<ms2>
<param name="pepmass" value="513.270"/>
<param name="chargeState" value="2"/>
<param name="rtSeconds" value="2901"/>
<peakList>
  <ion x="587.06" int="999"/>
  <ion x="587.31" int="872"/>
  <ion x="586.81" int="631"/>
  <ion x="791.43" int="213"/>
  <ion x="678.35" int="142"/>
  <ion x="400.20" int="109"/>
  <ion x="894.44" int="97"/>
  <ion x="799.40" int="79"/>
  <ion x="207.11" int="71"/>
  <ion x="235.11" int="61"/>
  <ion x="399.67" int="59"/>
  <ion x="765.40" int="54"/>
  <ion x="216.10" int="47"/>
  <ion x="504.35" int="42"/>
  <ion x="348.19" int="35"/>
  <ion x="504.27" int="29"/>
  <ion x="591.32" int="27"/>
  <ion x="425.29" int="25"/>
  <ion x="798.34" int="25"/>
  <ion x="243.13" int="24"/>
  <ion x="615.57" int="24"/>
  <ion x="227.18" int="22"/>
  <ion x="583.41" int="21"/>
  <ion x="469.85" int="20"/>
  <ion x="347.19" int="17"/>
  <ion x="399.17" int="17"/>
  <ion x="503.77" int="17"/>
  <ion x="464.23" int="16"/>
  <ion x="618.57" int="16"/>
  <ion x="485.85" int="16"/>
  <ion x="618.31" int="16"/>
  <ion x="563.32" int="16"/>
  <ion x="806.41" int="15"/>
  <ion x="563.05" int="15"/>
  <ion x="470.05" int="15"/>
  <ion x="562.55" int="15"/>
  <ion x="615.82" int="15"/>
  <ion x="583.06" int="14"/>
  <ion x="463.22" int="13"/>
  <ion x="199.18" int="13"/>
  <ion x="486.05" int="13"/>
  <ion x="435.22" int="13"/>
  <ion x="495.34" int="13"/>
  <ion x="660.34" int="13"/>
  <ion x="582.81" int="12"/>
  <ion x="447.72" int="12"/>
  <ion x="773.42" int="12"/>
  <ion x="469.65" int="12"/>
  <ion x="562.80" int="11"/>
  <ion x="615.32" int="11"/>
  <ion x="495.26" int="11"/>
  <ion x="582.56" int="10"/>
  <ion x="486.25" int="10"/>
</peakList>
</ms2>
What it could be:
1. AYLSKAMEI 99%
Mods: none
Chemical formula: C46H76N10O14S
Source protein: Serine/threonine-protein kinase RIO1 (RIOK1, Q9BRS2)
Protein positions: 397-405
Protein's organism: Homo sapiens
Precursor neutral mass: 1024.525 Da
Peak annotations:
y4: 463.22
y5: 591.32
y6: 678.35
y7: 791.43
b2: 235.11
b3: 348.19
b4: 435.22
b5: 563.32
b7: 765.40
b8: 894.44
b8++: 447.72
y2-H2O: 243.13
y6-H2O: 660.34
y7-H2O: 773.42
a2: 207.11
parent-H2O++: 504.27

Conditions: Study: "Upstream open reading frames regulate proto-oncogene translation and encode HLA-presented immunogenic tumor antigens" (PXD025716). Derived from Homo sapiens. The sample: material: CD34-enriched hematopoietic progenitor cells from mobilized blood; clinical group: benign (no hematological malignancy); extract: HLA class I peptides (W6/32 immunoaffinity); method: nano-LC-MS/MS, Orbitrap Fusion Lumos, CID, positive. Prep note: protease digestion skipped. Peptide fragmentation: CID.